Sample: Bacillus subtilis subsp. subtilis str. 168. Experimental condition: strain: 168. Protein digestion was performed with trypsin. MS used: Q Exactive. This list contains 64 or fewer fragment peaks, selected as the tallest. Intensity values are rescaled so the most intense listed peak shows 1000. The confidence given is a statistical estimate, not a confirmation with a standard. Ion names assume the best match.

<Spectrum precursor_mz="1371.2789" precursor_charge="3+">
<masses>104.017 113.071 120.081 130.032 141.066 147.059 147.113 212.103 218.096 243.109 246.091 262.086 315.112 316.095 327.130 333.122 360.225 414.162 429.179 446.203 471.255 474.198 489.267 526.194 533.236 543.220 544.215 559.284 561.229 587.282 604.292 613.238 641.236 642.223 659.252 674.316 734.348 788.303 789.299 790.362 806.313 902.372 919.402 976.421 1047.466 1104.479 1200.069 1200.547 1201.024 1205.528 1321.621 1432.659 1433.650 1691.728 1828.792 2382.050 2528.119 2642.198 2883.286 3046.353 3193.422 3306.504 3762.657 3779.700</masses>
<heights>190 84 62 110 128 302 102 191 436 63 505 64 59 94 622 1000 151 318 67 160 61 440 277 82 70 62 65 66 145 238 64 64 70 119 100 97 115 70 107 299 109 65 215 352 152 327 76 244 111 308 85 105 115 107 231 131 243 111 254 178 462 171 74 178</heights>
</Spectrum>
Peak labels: no ion series assigned
Suggested sequence: unknown
Precursor neutral mass: 4110.815 Da